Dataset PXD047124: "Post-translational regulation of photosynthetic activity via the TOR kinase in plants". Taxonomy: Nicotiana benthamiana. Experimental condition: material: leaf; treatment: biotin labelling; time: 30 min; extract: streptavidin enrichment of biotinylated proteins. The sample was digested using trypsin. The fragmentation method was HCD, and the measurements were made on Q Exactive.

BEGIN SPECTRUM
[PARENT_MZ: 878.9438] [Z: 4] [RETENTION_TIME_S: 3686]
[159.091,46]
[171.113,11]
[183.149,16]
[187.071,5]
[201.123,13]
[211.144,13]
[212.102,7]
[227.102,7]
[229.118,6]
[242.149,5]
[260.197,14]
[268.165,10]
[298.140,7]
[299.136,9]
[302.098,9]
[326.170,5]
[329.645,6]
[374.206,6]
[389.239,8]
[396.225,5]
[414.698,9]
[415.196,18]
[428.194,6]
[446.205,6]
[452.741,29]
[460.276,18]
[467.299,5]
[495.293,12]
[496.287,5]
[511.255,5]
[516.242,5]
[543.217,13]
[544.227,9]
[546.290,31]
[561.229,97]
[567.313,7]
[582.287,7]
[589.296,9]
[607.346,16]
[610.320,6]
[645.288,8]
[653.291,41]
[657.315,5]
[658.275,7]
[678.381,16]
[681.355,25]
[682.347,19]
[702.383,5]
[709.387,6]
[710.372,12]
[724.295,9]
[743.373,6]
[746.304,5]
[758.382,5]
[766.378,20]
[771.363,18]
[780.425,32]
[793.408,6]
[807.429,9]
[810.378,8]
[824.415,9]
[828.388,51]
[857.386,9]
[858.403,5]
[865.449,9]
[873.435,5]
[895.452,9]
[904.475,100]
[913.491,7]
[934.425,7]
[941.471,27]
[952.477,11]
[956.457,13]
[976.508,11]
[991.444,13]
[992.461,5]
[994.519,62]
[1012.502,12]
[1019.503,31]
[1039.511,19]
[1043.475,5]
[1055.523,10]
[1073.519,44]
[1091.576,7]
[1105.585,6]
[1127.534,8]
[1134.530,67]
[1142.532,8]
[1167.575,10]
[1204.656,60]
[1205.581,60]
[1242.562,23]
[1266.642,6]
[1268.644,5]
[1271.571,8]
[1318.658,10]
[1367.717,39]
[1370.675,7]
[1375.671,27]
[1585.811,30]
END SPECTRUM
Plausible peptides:
1) VAGGPLGEVVDPLYPGGSFDPLGLADDPEAFAELK (99%)
Modified residues: none | Molecular formula: C161H242N36O52 | Theoretical neutral mass: 3511.7399 Da | Precursor mass error: +1.8 ppm | Explained intensity: 57% | Bond coverage: 20 of 34 | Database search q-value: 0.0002 | Residues the ladder does not order: V1-A2, G3-L6, G7-E8, V10-D11, P15-D20, P21-L22, L24-A25, L34-K35
Peak identities: 260.197 -> y2, 389.239 -> y3, 460.276 -> y4, 607.346 -> y5, 678.381 -> y6, 807.429 -> y7, 904.475 -> y8, 452.741 -> y8++, 1019.503 -> y9, 1134.530 -> y10, 1318.658 -> y12, 1375.671 -> y13, 1585.811 -> y15, 793.408 -> y15++, 1073.519 -> y21++, 171.113 -> b2, 495.293 -> b6, 681.355 -> b8, 780.425 -> b9, 994.519 -> b11, 1091.576 -> b12, 1204.656 -> b13, 1367.717 -> b14, 976.508 -> b11-H2O, 467.299 -> a6, 183.149 -> int PL-CO, 187.071 -> int GE, 201.123 -> int EV-CO, 211.144 -> int PL, 212.102 -> int GGP, 227.102 -> int PE, 229.118 -> int EV, 242.149 -> int GLA, 268.165 -> int GPL, 298.140 -> int PEA, 299.136 -> int PGGS, 302.098 -> int ADD, 326.170 -> int DPL, 374.206 -> int PLY, 446.205 -> int PGGSF, 516.242 -> int PEAFA, 561.229 -> int PGGSFD, 567.313 -> int PLGLAD, 645.288 -> int PEAFAE